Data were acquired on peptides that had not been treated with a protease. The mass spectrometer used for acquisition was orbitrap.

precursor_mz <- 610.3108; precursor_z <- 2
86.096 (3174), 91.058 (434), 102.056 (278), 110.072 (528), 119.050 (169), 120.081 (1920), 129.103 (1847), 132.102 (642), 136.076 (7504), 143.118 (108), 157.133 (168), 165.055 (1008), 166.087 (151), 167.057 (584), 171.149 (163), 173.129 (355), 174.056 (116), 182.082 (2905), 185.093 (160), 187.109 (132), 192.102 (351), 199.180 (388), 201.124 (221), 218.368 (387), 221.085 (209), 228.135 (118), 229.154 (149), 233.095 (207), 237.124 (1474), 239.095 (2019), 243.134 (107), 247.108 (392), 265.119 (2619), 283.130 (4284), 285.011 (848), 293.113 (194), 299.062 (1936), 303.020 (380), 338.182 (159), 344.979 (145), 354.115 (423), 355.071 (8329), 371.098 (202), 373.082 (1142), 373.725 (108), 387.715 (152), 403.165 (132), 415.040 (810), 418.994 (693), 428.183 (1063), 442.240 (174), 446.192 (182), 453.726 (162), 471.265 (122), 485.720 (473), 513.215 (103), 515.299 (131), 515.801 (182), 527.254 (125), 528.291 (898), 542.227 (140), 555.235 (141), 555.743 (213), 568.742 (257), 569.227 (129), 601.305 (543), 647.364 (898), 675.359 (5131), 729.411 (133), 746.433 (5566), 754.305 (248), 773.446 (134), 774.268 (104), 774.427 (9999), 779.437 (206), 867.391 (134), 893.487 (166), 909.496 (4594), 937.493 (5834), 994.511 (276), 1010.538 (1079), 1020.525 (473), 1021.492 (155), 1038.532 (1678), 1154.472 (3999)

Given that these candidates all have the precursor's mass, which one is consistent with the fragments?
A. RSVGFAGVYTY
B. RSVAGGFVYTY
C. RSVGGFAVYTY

Result: B, RSVAGGFVYTY.

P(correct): 99%
Marked peaks: 182.082: y1 +Y | 283.130: y2 +T | 446.192: y3 +Y | 471.265: b5 | 528.291: b6 +G | 675.359: b7 +F | 338.182: b7++ | 774.427: b8 +V | 387.715: b8++ | 937.493: b9 +Y | 1038.532: b10 +T | 265.119: y2-H2O | 428.183: y3-H2O | 527.254: y4-H2O | 1020.525: b10-H2O | 647.364: a7 | 746.433: a8 | 909.496: a9 | 1010.538: a10 | 601.305: precursor-H2O++ | 187.109: internal SV | 228.135: internal VAG | 120.081: F immonium | 136.076: Y immonium